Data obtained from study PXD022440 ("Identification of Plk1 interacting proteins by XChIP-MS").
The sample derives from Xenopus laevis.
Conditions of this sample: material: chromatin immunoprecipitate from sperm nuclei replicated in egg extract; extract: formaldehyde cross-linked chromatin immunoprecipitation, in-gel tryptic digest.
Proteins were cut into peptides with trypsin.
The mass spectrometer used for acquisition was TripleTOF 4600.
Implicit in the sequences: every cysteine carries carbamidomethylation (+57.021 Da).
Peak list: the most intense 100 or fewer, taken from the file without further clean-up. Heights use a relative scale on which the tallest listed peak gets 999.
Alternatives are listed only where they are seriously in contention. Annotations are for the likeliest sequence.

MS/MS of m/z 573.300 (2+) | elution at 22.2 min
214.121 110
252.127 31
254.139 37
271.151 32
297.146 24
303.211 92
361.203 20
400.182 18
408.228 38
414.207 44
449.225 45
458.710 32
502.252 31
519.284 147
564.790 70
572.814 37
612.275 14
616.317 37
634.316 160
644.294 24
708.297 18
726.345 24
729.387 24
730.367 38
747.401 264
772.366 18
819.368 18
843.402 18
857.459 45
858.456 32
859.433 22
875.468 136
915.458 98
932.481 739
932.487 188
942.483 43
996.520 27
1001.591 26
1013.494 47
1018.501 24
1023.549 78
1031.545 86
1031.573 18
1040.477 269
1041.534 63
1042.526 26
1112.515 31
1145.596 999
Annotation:
prec: 1145.596
y8: 932.481
y6: 747.401
y5: 634.316
y4: 519.284
y7: 875.468
b2: 214.121
y8-NH3: 915.458
y2: 303.211
y9: 1031.545
prec-NH3++: 564.790
y7-H2O: 857.459
y6-NH3: 730.367
y5-H2O: 616.317
y7-H2O 13C: 858.456
y4-NH3: 502.252
y6-H2O: 729.387
Match: NVGQLDSEKR
Posterior probability: 0.99
PTMs: none
Elemental formula: C46H80N16O18
Theoretical neutral mass: 1144.5836 Da
Explained intensity: 70%
Backbone bonds with an ion: 7 of 9
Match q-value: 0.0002
Observed mass: 1144.585 Da